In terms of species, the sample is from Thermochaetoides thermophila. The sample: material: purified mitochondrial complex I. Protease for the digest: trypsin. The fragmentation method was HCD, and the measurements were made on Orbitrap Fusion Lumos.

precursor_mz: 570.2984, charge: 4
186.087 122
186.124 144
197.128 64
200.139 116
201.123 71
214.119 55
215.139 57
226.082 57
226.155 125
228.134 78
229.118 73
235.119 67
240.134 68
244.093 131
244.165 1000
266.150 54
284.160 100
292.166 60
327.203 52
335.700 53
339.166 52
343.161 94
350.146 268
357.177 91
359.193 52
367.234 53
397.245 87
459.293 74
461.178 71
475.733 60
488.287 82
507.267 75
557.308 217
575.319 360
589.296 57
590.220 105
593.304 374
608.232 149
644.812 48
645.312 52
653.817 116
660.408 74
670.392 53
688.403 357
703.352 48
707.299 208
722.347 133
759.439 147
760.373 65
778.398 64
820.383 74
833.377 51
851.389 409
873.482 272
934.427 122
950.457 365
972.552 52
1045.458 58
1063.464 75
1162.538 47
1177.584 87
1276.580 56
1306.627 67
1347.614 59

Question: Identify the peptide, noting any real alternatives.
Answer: KYPVSIANVENLVEEPHDPK (99%)

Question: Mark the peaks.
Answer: internal AN 186.09 | internal NV-CO 186.12 | internal PV 197.13 | internal NL-CO 200.14 | internal SI 201.12 | internal NV 214.12 | internal EN-H2O 226.08 | y2-H2O 226.16 | internal NL 228.13 | internal VE 229.12 | internal PH 235.12 | internal EN 244.09 | y2 244.17 | internal PVS-H2O 266.15 | internal PVS 284.16 | b2 292.17 | internal NLV 327.20 | b6-H2O(2+) 335.70 | internal ENL-H2O 339.17 | internal NVE 343.16 | internal PHD 350.15 | internal ENL 357.18 | y3 359.19 | internal PVSI 397.25 | y8(2+) 475.73 | b4 488.29 | b5-H2O 557.31 | b5 575.32 | y10(2+) 589.30 | y5 593.30 | y11-H2O(2+) 644.81 | y11-H2O(2+) iso1 645.31 | y11(2+) 653.82 | a6 660.41 | b6-H2O 670.39 | b6 688.40 | y12(2+) 703.35 | y6 722.35 | b7 759.44 | y13(2+) 760.37 | y7-H2O 833.38 | y7 851.39 | b8 873.48 | y8 950.46 | b9 972.55 | y10 1177.58 | y11 1306.63

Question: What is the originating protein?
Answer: Lon protease homolog, mitochondrial (PIM1, G0S8D7, Chaetomium thermophilum), residues 347 to 366.

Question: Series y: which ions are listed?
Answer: y2, y3, y5, y6, y7, y8, y10, y11, y12 and y13.

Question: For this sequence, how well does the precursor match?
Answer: The calculated m/z is 570.2983, so the error is +0.2 ppm.